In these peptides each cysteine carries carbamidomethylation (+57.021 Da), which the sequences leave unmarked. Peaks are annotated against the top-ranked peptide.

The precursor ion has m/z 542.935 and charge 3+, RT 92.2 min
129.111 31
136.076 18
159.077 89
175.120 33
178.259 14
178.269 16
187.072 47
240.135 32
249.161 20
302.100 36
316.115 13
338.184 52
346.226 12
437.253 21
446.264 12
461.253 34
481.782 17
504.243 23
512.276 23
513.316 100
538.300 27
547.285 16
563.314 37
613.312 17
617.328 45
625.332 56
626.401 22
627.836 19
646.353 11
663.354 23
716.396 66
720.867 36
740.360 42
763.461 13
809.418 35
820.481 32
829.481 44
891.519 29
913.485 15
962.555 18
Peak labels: 175.120 -> y1 +R, 513.316 -> y5, 626.401 -> y6 +I, 763.461 -> y7 +H, 820.481 -> y8 +G, 891.519 -> y9 +A, 446.264 -> y9^2, 962.555 -> y10 +A, 481.782 -> y10^2, 563.314 -> y11^2 +Y, 627.836 -> y12^2 +E, 663.354 -> y13^2 +A, 720.867 -> y14^2 +D, 187.072 -> b2 +DA, 302.100 -> b3 +D, 159.077 -> a2, 316.115 -> int DAE, 136.076 -> Y immonium
Best hit: DADAEYAAGHIPGAIR
Confidence: 99%
Alternatives: none
Modifications: none | Monoisotopic mass: 1625.7798 Da | Matched intensity: 48% | Bonds covered: 11 of 15 | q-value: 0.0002 | Neutral mass: 1625.783 Da

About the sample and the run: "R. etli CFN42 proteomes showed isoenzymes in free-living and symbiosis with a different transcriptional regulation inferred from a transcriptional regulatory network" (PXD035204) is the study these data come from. Source species: Rhizobium etli CFN 42. Experimental condition: strain: CFN42; material: bacteroids from root nodules; setting: symbiosis with Phaseolus vulgaris; time: 18 days post-inoculation. The proteins underwent trypsin digestion. Fragmentation was carried out by HCD, with LTQ as the instrument.